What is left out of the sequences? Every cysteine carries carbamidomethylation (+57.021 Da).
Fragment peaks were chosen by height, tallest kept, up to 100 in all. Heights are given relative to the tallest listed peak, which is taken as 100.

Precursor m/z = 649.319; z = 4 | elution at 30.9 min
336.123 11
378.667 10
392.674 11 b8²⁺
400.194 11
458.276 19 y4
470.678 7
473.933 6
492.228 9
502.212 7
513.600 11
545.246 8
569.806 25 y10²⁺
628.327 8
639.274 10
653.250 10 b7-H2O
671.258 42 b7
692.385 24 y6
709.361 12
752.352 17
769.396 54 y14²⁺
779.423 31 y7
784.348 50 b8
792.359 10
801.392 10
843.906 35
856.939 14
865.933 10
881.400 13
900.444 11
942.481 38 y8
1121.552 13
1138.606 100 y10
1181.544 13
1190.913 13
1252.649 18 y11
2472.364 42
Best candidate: GGHNASM[Oxidation]IVSSPSTNPVYSPHPSVR
Est. probability: 90%
Modifications: oxidation on M7; Molecular formula: C110H172N34O37S; Calculated monoisotopic mass: 2593.2343 Da; Explained intensity: 58%

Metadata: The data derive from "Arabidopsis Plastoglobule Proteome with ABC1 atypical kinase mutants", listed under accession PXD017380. Species: Arabidopsis thaliana. Conditions of this sample: strain: Col-0; time: 2.5 weeks growth; medium: soil, 16 hour photoperiod. Protease: trypsin. Instrument | Q Exactive.